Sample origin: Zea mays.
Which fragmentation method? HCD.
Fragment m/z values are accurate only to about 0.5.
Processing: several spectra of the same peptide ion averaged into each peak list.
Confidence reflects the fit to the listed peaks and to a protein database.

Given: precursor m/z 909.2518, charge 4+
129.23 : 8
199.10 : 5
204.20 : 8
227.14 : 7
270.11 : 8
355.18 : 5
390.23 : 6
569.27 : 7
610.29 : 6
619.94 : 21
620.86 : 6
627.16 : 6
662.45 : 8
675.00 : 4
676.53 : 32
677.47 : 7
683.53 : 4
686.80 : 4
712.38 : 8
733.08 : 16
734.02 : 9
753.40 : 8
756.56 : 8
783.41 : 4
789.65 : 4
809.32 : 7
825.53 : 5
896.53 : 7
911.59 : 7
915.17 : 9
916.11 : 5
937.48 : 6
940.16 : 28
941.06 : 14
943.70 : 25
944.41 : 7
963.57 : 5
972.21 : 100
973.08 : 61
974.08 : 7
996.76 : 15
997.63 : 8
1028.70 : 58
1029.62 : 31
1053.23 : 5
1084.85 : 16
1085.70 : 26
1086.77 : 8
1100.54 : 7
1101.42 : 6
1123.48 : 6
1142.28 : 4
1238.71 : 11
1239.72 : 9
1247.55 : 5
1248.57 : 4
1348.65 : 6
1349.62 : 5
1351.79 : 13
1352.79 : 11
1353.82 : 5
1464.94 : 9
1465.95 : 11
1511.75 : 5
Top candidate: IGVIESLLAKVDILILGGGM[Oxidation]IYTFYKAQ[Deamidated]GYSVGK
Confidence: 99%
Also possible: -
Molecular formula: C170H273N37O48S; Monoisotopic mass: 3632.9779 Da
Peak labels: 204.20 is y2, 270.11 is b3, 390.23 is y4, 610.29 is y6, 619.94 is b12²⁺, 676.53 is b13²⁺, 712.38 is b7, 733.08 is b14²⁺, 789.65 is b15²⁺, 825.53 is b8, 896.53 is b9, 943.70 is y17²⁺, 963.57 is y18-H2O²⁺, 972.21 is y18²⁺, 1028.70 is y19²⁺, 1084.85 is y30³⁺, 1085.70 is y20²⁺, 1142.28 is y21²⁺, 1238.71 is b12, 1239.72 is b12+i, 1348.65 is b25²⁺, 1351.79 is b13, 1352.79 is b13+i, 1464.94 is b14